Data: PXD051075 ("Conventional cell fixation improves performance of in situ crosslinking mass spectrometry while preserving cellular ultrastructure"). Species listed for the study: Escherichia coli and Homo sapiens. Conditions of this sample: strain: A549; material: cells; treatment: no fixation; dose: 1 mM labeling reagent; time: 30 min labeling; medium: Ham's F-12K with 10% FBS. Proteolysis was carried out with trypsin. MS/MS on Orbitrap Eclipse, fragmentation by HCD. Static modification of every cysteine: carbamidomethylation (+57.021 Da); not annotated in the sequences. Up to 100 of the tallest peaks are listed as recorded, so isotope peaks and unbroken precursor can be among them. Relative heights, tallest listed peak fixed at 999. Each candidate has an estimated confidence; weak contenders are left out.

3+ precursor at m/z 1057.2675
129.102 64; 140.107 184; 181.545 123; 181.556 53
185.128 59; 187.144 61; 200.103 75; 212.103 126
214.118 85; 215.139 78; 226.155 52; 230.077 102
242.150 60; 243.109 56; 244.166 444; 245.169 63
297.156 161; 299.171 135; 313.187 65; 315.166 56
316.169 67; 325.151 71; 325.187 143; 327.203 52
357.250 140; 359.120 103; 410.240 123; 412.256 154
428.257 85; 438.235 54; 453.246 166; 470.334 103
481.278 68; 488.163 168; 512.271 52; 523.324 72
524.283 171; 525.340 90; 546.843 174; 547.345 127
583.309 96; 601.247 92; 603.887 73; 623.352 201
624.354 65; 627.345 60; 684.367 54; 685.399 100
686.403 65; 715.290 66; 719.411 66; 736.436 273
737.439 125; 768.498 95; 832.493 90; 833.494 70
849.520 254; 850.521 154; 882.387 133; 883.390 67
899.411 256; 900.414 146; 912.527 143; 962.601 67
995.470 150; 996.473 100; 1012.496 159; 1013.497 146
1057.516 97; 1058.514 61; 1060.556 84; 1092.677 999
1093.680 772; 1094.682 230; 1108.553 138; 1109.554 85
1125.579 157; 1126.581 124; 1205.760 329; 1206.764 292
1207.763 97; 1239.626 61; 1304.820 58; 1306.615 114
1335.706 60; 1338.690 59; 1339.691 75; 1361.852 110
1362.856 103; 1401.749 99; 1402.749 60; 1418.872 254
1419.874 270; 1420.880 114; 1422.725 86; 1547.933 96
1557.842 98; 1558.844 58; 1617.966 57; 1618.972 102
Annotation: [(129.102, "y1-H2O"), (185.128, "int(IA)"), (187.144, "int(TI-CO)"), (200.103, "int(AQ)"), (212.103, "int(PN)"), (214.118, "int(GGV)"), (215.139, "int(TI)"), (226.155, "y2-H2O"), (230.077, "b2"), (242.150, "int(IQ)"), (243.109, "int(QGG)"), (244.166, "y2"), (245.169, "y2 iso1"), (299.171, "int(NK(+56.03))"), (313.187, "int(IAQ)"), (315.166, "int(GGVT)"), (325.187, "int(LPN)"), (327.203, "int(LGGV)"), (357.250, "y3"), (359.120, "b3"), (412.256, "int(LNK(+56.03))"), (453.246, "int(PNIQ)"), (470.334, "y4"), (488.163, "b4"), (524.283, "int(PNIQA)"), (525.340, "int(LNK(+56.03)L)"), (546.843, "y10 2+"), (547.345, "y10 2+ iso1"), (601.247, "b5"), (623.352, "int(PNIQAV)"), (624.354, "int(PNIQAV) iso1"), (715.290, "b6"), (768.498, "y7"), (882.387, "b7-NH3"), (883.390, "b7-NH3 iso1"), (899.411, "b7"), (900.414, "b7 iso1"), (995.470, "b8-NH3"), (996.473, "b8-NH3 iso1"), (1012.496, "b8"), (1013.497, "b8 iso1"), (1092.677, "y10"), (1093.680, "y10 iso1"), (1094.682, "y10 iso2"), (1108.553, "b9-NH3"), (1109.554, "b9-NH3 iso1"), (1125.579, "b9"), (1126.581, "b9 iso1"), (1205.760, "y11"), (1206.764, "y11 iso1"), (1207.763, "y11 iso2"), (1239.626, "b11"), (1304.820, "y12"), (1338.690, "b12"), (1339.691, "b12 iso1"), (1361.852, "y13"), (1362.856, "y13 iso1"), (1418.872, "y14"), (1419.874, "y14 iso1"), (1420.880, "y14 iso2"), (1617.966, "y16"), (1618.972, "y16 iso1")]
Rank 1: NDEELNK(+56.03)LLGGVTIAQGGVLPNIQAVLLPK (90%)
Mods: propionylation on K7; Chemical formula: C142H241N37O44; Calculated mass: 3168.7758 Da; Error: +1.5 ppm; Explained intensity: 72%; Bond coverage: 20 of 29; Measured neutral mass: 3168.781 Da